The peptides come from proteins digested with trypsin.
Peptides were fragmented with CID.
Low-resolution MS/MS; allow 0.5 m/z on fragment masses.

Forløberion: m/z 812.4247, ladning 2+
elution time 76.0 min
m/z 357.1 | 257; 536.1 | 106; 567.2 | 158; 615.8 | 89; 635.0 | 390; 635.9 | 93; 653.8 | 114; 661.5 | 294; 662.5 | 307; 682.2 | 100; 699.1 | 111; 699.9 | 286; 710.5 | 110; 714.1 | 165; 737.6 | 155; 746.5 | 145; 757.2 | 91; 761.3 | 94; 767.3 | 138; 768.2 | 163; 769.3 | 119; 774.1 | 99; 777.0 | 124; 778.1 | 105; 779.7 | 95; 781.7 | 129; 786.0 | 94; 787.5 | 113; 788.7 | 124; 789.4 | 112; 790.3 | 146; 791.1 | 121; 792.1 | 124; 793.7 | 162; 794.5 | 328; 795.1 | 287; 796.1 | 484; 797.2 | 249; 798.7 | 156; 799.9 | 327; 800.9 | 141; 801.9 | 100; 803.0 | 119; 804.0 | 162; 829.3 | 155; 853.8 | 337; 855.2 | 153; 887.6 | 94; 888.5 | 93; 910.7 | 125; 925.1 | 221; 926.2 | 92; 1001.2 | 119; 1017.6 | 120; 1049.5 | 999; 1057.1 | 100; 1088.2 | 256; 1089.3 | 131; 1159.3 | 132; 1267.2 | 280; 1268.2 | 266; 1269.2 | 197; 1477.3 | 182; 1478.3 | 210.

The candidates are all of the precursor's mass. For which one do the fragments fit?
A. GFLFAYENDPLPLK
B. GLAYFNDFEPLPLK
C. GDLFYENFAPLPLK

A fits best. Matched ions (b and y): 14 for A, 6 for B and 5 for C.

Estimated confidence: 0.99
Peak identities:
y3	357.1
b5	536.1
y5	567.2
y6	682.2
b6	699.1
y7	796.1
y7 M+1	797.2
prec-H2O++	803.0
y8 or b8-NH3	925.1
b9	1057.1
y9	1088.2
y9 M+1	1089.3
y10	1159.3
b11	1267.2
b11 M+1	1268.2
b13	1477.3